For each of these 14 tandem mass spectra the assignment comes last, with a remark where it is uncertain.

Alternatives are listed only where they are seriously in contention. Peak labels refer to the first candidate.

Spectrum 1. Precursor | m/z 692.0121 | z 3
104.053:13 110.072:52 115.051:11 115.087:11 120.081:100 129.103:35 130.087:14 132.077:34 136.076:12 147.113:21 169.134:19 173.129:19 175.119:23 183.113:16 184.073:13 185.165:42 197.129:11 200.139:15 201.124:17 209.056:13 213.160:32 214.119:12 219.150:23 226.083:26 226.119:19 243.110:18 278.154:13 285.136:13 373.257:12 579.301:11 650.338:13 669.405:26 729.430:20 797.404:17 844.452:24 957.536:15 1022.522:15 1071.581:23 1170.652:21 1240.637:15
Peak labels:
- 104.053: Imm-M
- 110.072: Imm-H
- 120.081: Imm-F
- 129.103: y1-H2O
- 130.087: y1-NH3
- 147.113: y1
- 226.083: b2-NH3
- 243.110: b2
- 278.154: y2
- 579.301: y5
- 650.338: y6
- 797.404: y7
- 1022.522: y9
Rank 1: NQTVFHPVEPQFAGMLMK
Certainty: fairly confident
Elemental formula: C94H144N24O25S2
Source protein: Large ribosomal subunit protein uL30m (mrpl33, Q1K8Y7)

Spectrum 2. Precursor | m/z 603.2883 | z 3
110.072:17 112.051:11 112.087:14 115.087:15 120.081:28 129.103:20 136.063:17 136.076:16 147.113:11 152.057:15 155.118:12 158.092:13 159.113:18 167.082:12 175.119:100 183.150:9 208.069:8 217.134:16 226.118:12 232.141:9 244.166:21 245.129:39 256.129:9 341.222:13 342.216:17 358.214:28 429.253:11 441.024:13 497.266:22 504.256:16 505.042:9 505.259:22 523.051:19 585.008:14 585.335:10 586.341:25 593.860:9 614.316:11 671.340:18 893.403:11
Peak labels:
- 112.087: Imm-R-NH3
- 120.081: Imm-F
- 158.092: y1-NH3
- 175.119: y1
- 232.141: y2
- 256.129: b3-H3PO4
- 497.266: y9(2+)
- 614.316: y11(2+)
- 671.340: y12(2+)
Rank 1: S[Phospho]VSINSFPQPPRGEGR
Certainty: tentative
Next best: SVS[Phospho]INSFPQPPRGEGR (doubtful)
Source protein: Kinesin-like protein KIP2 (NCU02626, Q7SDI4)

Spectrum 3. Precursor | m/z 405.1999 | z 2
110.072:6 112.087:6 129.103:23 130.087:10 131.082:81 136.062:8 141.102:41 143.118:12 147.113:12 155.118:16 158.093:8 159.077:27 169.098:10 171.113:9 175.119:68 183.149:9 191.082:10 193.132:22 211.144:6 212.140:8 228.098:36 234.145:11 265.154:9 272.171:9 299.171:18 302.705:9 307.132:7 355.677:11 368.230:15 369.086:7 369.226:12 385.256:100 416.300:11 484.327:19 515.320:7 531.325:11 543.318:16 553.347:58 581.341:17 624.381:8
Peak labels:
- 112.087: Imm-R-NH3
- 131.082: a2
- 158.093: y1-NH3
- 159.077: b2
- 175.119: y1
- 183.149: PL-CO internal
- 211.144: PL internal
- 228.098: b3-H3PO4
- 368.230: y3-NH3
- 385.256: y3
- 484.327: y4
- 553.347: y5-H3PO4
- 624.381: y6-H3PO4
Rank 1: SAS[Phospho]VPLR
Certainty: confident
Elemental formula: C31H57N10O13P
Source protein: DUF4045 domain-containing protein (NCU00219, Q7RXK8)

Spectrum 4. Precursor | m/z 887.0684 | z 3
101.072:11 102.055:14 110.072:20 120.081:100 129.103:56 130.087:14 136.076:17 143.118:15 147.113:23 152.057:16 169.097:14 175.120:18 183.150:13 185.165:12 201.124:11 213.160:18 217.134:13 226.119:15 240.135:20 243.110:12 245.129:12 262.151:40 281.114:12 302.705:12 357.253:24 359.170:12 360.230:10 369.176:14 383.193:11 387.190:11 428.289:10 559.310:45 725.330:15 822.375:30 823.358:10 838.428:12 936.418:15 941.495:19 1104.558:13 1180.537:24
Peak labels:
- 101.072: Imm-Q
- 110.072: Imm-H
- 120.081: Imm-F
- 136.076: Imm-Y
- 175.120: y1
- 201.124: IS internal
- 217.134: PF-CO internal
- 226.119: PQ internal
- 243.110: NQ internal
- 245.129: PF internal
- 262.151: y2
- 359.170: y3-H2O
- 725.330: y6
- 822.375: y7
- 838.428: b8-H3PO4
- 936.418: y8
- 1180.537: y10
Rank 1: S[Phospho]FSHGNILNQISTPFNPQYGDSR
Certainty: tentative
Next best: SFS[Phospho]HGNILNQISTPFNPQYGDSR (doubtful); SFSHGNILNQIST[Phospho]PFNPQYGDSR (doubtful); SFSHGNILNQIS[Phospho]TPFNPQYGDSR (doubtful)
Source protein: Rho GTPase activator (NCU00553, Q7SF96)

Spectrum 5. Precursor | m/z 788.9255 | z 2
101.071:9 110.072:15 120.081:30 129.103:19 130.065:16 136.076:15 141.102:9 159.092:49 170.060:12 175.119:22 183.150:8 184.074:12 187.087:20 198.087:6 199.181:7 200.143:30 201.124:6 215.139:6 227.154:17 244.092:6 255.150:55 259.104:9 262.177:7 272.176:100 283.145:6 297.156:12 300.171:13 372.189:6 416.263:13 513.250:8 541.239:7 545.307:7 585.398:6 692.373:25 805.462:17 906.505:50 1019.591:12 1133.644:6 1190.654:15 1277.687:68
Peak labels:
- 101.071: Imm-Q
- 120.081: Imm-F
- 159.092: Imm-W
- 175.119: y1
- 201.124: IS internal
- 215.139: IT internal
- 259.104: SGN internal
- 272.176: a2
- 300.171: b2
- 372.189: ISGN internal
- 416.263: y3
- 541.239: b5-NH3
- 545.307: y4
- 692.373: y5
- 805.462: y6
- 906.505: y7
- 1019.591: y8
- 1190.654: y10
- 1277.687: y11
Rank 1: WISGNITIFEQLR
Certainty: confident
Elemental formula: C73H113N19O20
Source protein: Matrix AAA protease MAP-1 (map-1, Q7RVQ0)

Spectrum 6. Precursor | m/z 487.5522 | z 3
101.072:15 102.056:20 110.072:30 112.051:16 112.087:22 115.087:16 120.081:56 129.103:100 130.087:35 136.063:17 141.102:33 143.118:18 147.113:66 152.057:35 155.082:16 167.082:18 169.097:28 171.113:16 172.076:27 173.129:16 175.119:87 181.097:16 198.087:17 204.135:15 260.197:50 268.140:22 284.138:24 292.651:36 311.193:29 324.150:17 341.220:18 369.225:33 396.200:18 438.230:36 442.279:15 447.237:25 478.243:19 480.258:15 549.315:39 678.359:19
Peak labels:
- 101.072: a1
- 102.056: Imm-E
- 112.087: Imm-R-NH3
- 120.081: Imm-F
- 129.103: y1-H2O
- 130.087: y1-NH3
- 147.113: y1
- 260.197: y2
- 268.140: b2-NH3
- 396.200: b3-NH3
Rank 1: QRQSFT[Phospho]EEDLK
Certainty: tentative
Next best: QRQS[Phospho]FTEEDLK (doubtful)

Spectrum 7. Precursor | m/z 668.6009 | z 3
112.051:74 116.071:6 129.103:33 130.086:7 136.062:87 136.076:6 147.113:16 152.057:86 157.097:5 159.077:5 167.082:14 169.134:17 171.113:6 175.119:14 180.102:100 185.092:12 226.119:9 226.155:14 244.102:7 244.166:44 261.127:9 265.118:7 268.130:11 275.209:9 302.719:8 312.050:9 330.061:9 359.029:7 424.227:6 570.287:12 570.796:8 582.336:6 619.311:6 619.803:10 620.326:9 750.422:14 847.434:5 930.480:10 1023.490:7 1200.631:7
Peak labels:
- 129.103: y1-H2O
- 130.086: y1-NH3
- 136.076: Imm-Y
- 147.113: y1
- 261.127: b2
- 275.209: y2
- 1023.490: y8
Rank 1: LM[Oxidation]PS[Phospho]TSST[Phospho]PQMYNDKK
Certainty: doubtful
Next best: LM[Oxidation]PSTSS[Phospho]T[Phospho]PQMYNDKK (doubtful); LM[Oxidation]PSTS[Phospho]ST[Phospho]PQMYNDKK (doubtful); LM[Oxidation]PS[Phospho]TSS[Phospho]TPQMYNDKK (doubtful)

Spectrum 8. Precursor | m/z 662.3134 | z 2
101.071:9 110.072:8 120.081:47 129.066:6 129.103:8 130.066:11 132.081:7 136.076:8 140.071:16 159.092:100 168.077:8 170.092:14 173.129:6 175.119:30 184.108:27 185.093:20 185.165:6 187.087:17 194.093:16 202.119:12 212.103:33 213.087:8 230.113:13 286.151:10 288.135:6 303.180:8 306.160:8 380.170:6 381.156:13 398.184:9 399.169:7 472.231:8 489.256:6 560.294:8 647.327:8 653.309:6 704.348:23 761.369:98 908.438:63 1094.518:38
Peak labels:
- 101.071: a1
- 120.081: Imm-F
- 159.092: Imm-W
- 175.119: y1
- 202.119: a2
- 212.103: b2-H2O
- 213.087: b2-NH3
- 230.113: b2
- 286.151: y2-NH3
- 288.135: TW internal
- 303.180: y2
- 398.184: b3-H2O
- 399.169: b3-NH3
- 472.231: y3-NH3
- 489.256: y3
- 560.294: y4
- 647.327: y5
- 653.309: parent-H2O(2+)
- 704.348: y6
- 761.369: y7
- 908.438: y8
- 1094.518: y9
Rank 1: QTWFGGSAWQR
Certainty: confident
Elemental formula: C61H82N18O16
Source protein: Succinate dehydrogenase cytochrome b560 subunit (tca-11, Q7S1S2)

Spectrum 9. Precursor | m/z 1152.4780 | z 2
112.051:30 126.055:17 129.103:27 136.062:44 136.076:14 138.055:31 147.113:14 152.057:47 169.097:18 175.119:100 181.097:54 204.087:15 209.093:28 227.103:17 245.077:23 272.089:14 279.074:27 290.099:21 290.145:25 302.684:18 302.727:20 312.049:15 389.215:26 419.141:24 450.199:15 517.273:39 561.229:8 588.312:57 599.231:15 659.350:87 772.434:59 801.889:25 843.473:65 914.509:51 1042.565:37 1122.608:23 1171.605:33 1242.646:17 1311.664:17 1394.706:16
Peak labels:
- 175.119: y1
- 209.093: EP-H2O internal
- 227.103: EP internal
- 245.077: DE internal
- 272.089: b3-H2O
- 279.074: PT[Phospho] internal
- 290.099: b3
- 290.145: y2
- 389.215: y3
- 419.141: b4
- 517.273: y4
- 588.312: y5
- 599.231: b6-H3PO4
- 659.350: y6
- 772.434: y7
- 843.473: y8
- 914.509: y9
- 1042.565: y10
- 1171.605: y11
- 1242.646: y12
- 1311.664: y13-H3PO4
Rank 1: SSDEPT[Phospho]PTS[Phospho]AEQAALAAQVDR
Certainty: fairly confident
Elemental formula: C87H144N26O43P2
Source protein: Mitogen activated protein kinase kinase 2, variant (mek-2, V5INR7)

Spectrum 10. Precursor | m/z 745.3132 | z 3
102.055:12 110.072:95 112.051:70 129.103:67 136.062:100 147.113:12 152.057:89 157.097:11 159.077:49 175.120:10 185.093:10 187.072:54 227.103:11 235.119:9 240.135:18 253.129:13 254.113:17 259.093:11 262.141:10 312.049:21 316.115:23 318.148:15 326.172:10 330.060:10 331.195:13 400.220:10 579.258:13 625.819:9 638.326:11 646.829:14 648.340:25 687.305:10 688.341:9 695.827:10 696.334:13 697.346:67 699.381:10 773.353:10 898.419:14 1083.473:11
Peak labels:
- 102.055: Imm-E
- 110.072: Imm-H
- 159.077: a2
- 187.072: b2
- 316.115: b3
- 326.172: PEV internal
- 898.419: b8
Rank 1: DAEEKPEVHSGSATTS[Phospho]SHGEV
Certainty: doubtful
Next best: DAEEKPEVHSGSATTSS[Phospho]HGEV (doubtful); DAEEKPEVHSGSATT[Phospho]SSHGEV (doubtful); DAEEKPEVHSGSAT[Phospho]TSSHGEV (doubtful)

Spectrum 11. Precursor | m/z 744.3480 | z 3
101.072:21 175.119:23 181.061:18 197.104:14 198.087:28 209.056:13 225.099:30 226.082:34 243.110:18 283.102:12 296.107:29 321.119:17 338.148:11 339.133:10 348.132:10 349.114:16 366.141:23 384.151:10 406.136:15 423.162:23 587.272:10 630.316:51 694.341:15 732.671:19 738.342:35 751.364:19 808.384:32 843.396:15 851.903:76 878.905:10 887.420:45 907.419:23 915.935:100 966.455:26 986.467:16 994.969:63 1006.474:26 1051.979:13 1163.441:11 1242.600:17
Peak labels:
- 101.072: a1
- 175.119: y1
- 225.099: b2-H2O
- 226.082: b2-NH3
- 243.110: b2
- 283.102: b3-NH3
- 384.151: b4-NH3
- 630.316: y10(2+)
- 694.341: y11(2+)
- 738.342: parent-H2O(3+)
- 751.364: y12(2+)
- 808.384: y6
- 843.396: y14-NH3(2+)
- 851.903: y14(2+)
- 878.905: y15-NH3(2+)
- 887.420: y15(2+)
- 907.419: y16-NH3(2+)
- 915.935: y16(2+)
- 966.455: y17(2+)
- 986.467: y18-NH3(2+)
- 994.969: y18(2+)
- 1006.474: y8
- 1051.979: y19(2+)
- 1242.600: y10-NH3
Rank 1: QNGTGASNNQPRPTNYQNNR
Certainty: confident
Elemental formula: C88H139N35O34
Source protein: ATP-dependent RNA helicase dhh1 (drh-10, Q7S5D9)

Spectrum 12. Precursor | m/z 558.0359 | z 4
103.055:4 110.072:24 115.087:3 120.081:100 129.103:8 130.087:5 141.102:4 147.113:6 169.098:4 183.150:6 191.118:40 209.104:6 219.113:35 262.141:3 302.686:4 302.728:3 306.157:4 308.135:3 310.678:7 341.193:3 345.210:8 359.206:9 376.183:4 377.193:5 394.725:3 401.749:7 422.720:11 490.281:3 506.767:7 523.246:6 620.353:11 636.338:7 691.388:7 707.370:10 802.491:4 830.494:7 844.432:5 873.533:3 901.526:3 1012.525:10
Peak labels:
- 110.072: Imm-H
- 120.081: Imm-F
- 129.103: y1-H2O
- 130.087: y1-NH3
- 141.102: AP-CO internal
- 147.113: y1
- 169.098: AP internal
- 191.118: a2
- 209.104: AH internal
- 219.113: b2
- 262.141: y2
- 306.157: PAH internal
- 341.193: PSR internal
- 376.183: y3
- 377.193: PAHA internal
- 422.720: y7(2+)
- 490.281: PAHAL internal
- 506.767: y9(2+)
- 523.246: y4
- 636.338: y5
- 707.370: y6
- 844.432: y7
- 1012.525: y9
Rank 1: FAAPSRPLS[Phospho]PLPAHALFNDK
Certainty: leaning
Next best: FAAPS[Phospho]RPLSPLPAHALFNDK (doubtful)
Source protein: Probable ATP-citrate synthase subunit 1 (B14D6.310, Q8X097)

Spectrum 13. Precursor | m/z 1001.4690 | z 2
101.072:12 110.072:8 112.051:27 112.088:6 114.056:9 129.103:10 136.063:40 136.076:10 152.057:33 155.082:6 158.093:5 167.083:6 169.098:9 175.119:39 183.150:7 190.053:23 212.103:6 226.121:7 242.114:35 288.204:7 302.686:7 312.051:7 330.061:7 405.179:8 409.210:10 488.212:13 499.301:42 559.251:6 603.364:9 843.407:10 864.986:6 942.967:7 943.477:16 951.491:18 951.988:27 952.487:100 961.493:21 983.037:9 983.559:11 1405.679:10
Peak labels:
- 101.072: Imm-Q
- 112.088: Imm-R-NH3
- 114.056: b1
- 136.076: Imm-Y
- 158.093: y1-NH3
- 175.119: y1
- 212.103: PN internal
- 242.114: b2
- 288.204: y2
- 405.179: b3
- 488.212: b4-H2O
- 499.301: y4
- 559.251: b5-H2O
- 952.487: parent-H3PO4(2+)
- 1405.679: b14-H3PO4
Rank 1: [Acetyl]-AQYTASTGSSLRAS[Phospho]PNLR
Certainty: leaning
Next best: [Acetyl]-AQYTASTGSS[Phospho]LRASPNLR (doubtful); [Acetyl]-AQYTASTGS[Phospho]SLRASPNLR (doubtful)

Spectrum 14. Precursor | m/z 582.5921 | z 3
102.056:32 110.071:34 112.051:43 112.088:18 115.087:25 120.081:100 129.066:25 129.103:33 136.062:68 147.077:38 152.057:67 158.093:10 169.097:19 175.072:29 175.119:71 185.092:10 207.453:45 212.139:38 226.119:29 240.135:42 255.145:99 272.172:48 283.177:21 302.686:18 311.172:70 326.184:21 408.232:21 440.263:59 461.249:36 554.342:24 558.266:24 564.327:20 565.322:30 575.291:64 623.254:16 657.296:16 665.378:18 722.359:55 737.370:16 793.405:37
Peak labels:
- 102.056: Imm-E
- 112.088: Imm-R-NH3
- 120.081: Imm-F
- 147.077: a2
- 158.093: y1-NH3
- 175.072: b2
- 175.119: y1
- 461.249: y4
- 558.266: y5-NH3
- 575.291: y5
- 657.296: b6-H3PO4
- 722.359: y6
- 737.370: y13-H3PO4(2+)
- 793.405: y7
Rank 1: SSEQRS[Phospho]PTAFNTNAR
Certainty: fairly confident
Elemental formula: C67H109N24O29P
Source protein: High mobility group protein (NCU02819, V5IQP5)

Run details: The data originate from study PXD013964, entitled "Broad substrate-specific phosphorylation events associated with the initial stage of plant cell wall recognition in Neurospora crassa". Source organism: Neurospora crassa. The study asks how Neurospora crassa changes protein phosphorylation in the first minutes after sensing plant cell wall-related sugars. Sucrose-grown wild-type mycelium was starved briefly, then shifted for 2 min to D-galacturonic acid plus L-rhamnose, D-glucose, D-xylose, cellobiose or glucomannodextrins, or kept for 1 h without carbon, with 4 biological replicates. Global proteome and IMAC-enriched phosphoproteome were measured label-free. Protease: trypsin. Acquired on Q Exactive.